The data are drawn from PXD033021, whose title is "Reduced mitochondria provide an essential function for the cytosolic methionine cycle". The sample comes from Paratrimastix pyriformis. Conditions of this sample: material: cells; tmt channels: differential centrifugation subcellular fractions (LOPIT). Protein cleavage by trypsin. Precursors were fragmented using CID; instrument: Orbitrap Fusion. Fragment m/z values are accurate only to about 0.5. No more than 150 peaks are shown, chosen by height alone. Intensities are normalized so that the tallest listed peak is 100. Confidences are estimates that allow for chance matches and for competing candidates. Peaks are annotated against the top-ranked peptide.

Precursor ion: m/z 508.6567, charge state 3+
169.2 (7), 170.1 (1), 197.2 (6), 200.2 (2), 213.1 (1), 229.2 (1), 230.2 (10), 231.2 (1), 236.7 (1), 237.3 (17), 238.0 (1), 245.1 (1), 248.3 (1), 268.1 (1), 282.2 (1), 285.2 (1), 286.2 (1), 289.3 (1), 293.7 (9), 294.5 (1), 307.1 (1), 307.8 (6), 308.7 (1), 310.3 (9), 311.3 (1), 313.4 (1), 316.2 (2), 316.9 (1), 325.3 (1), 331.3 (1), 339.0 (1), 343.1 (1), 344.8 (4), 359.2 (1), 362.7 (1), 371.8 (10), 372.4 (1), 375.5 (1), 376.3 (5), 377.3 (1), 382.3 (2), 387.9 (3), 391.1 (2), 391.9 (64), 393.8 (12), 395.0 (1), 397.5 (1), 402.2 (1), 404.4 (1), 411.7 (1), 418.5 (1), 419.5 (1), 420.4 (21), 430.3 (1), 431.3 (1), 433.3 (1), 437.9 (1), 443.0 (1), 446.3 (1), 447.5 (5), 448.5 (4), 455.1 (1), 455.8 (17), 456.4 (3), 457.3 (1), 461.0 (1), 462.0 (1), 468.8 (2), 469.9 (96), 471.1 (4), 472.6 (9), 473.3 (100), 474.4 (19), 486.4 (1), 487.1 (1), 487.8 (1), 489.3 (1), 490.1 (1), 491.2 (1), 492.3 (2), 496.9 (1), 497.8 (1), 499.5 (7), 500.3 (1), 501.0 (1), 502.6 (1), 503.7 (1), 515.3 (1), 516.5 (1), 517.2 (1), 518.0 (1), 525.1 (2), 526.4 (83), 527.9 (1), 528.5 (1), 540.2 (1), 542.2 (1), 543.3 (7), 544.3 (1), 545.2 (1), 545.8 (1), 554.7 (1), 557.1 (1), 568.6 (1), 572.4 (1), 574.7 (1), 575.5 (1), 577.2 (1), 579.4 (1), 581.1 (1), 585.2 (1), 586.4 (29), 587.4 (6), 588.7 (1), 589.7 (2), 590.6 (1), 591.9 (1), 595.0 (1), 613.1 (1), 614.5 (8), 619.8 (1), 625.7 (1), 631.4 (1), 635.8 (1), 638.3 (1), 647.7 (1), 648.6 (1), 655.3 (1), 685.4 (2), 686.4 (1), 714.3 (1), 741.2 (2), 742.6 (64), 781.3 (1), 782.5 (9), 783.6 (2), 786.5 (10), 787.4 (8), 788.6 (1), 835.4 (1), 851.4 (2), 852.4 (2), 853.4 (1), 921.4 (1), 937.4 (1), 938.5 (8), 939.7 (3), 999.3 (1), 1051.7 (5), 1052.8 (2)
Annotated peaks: y1 +K(+229.16) 376.3 | y2 +P 473.3 | y2^2 237.3 | y3 +L 586.4 | y3^2 293.7 | y4 +V 685.4 | y5 +P 782.5 | y5^2 391.9 | y6^2 +Q 455.8 | b3 +(+229.16)-EAL 543.3 | b4 +A 614.5 | b5^2 +Q 371.8 | b6^2 +P 420.4 | b7 +V 938.5 | b7^2 469.9 | b8 +L 1051.7 | b8^2 526.4 | y1 isotope 377.3 | y2 isotope 474.4 | b3 isotope 544.3 | y3 isotope 587.4 | y4 isotope 686.4 | y5 isotope 783.6 | b8 isotope 1052.8
ID: (+229.16)-EALAQPVLPK(+229.16) 0.99
Calculated monoisotopic mass: 1522.9489 Da
Mass error: -0.4 ppm
Intensity explained: 67%
Bond coverage: 7 of 9
Protein: isoleucine--tRNA ligase (PAPYR_809, A0ABQ8UWE3)
Protein's organism: Paratrimastix pyriformis
Neutral mass: 1522.948 Da